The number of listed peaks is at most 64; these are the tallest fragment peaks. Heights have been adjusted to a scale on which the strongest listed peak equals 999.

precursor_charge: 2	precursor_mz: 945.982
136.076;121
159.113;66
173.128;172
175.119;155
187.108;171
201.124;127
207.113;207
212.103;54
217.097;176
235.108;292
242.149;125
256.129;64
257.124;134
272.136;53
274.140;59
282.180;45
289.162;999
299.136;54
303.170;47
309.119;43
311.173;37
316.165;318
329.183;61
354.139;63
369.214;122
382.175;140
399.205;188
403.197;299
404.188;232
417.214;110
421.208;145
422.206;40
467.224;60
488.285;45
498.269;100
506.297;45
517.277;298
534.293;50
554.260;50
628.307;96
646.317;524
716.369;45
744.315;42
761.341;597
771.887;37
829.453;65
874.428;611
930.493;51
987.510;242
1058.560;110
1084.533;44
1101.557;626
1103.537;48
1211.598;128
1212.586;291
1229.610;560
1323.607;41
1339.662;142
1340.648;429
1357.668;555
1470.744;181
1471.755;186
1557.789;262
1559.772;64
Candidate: FSVSLQQNLLDELDNR
Reliability: almost certain, 99%
PTMs: none | Elemental formula: C81H131N23O29 | Bonds covered: 14 of 15 | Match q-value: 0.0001 | From protein: Putative nickel-responsive regulator (HP_1338, O25896) | Organism: Helicobacter pylori | Residues the ladder does not order: F1-S2
Peak labels: 289.162 y2 | 1101.557 y9 | 874.428 y7 | 761.341 y6 | 1229.610 y10 | 1357.668 y11 | 646.317 y5 | 1340.648 y11-17 | 316.165 b3-18 | 403.197 b4-18 | 517.277 y4 | 235.108 b2 | 1212.586 y10-17 | 1557.789 y13 | 987.510 y8 | 404.188 y3 | 207.113 a2 | 1471.755 y12 13C | 1470.744 y12 | 217.097 b2-18 | 173.128 int. SL-28 | 187.108 int. SV | 175.119 y1 | 421.208 b4 | 1339.662 y11-18 | 257.124 int. QQ | 1211.598 y10-18 | 201.124 int. SL | 242.149 int. LQ | 628.307 y5-18 | 159.113 int. SV-28 | 256.129 int. SVS-18 | 329.183 int. SLQ | 274.140 int. SVS | 272.136 y2-17 | 534.293 b5 | 506.297 a5 | 1084.533 y9-17 | 744.315 y6-17 | 311.173 int. SLQ-18

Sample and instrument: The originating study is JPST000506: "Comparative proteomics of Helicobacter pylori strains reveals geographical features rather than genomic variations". Conditions of this sample: organism: Helicobacter pylori. Digestion protease: trypsin.